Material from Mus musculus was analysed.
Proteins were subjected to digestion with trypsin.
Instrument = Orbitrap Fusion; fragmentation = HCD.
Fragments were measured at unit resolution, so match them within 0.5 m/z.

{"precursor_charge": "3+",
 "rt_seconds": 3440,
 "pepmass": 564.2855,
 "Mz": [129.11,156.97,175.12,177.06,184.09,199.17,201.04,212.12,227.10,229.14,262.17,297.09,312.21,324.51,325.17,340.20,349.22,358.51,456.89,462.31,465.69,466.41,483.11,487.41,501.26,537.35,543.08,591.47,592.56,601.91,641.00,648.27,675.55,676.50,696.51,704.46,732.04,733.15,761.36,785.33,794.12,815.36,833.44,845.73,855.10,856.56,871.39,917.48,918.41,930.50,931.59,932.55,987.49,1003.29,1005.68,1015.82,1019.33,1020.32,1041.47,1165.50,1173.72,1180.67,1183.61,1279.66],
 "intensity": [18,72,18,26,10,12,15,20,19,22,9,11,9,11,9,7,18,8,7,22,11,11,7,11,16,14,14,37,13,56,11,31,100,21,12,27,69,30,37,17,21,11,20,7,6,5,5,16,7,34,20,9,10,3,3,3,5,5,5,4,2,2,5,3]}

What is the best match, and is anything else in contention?
TRQDM(+15.99)LPEIESLSR
Probability: 99%

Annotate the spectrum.
y1 175.12
y2 262.17
y4 462.31
y5 591.47
y6 704.46
y7 833.44
y8 930.50
y8^2 465.69
b4 501.26
b5 648.27
b6 761.36
b8 987.49
y8-H2O^2 456.89
y5+i 592.56
y8+i 931.59